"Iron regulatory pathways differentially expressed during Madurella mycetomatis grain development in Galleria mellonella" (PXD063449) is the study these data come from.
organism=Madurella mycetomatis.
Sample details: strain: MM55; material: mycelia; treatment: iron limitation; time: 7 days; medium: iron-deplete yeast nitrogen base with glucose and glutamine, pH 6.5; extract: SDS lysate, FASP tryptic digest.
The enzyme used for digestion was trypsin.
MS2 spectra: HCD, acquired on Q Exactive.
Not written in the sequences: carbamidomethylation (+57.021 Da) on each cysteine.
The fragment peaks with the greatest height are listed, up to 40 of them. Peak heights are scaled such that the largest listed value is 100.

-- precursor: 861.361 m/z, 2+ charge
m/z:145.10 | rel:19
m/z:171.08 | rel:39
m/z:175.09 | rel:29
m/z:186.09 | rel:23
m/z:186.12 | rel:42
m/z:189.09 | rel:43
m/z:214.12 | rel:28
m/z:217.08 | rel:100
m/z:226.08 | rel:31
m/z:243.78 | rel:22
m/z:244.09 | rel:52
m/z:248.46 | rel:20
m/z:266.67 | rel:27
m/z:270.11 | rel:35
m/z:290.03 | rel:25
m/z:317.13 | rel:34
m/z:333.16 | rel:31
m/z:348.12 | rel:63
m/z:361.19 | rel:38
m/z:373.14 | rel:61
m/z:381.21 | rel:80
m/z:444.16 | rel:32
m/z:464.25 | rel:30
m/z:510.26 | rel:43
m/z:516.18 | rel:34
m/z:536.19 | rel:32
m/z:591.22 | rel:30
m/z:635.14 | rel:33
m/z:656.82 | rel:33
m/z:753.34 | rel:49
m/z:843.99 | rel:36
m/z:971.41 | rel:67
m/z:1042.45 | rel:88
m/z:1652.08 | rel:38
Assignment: TDMANFASMNEEYAK
Reliability: 99%
Mods: none
Chemical formula: C72H108N18O27S2
Monoisotopic mass: 1720.7073 Da
Matched intensity: 55%
Bond coverage: 7 of 14
Protein match: 2-iminobutanoate/2-iminopropanoate deaminase (MMYC01_202350, A0A175WEF5)
Protein's organism: Madurella mycetomatis
Observed mass: 1720.707 Da
What each peak is: y3 at 381.21, y4 at 510.26, y6 at 753.34, y8 at 971.41, y9 at 1042.45, b2 at 217.08, b3 at 348.12, b5-NH3 at 516.18, a2 at 189.09, int AN at 186.09, int NE at 244.09, int MAN at 317.13, int ANF at 333.16, int NEE at 373.14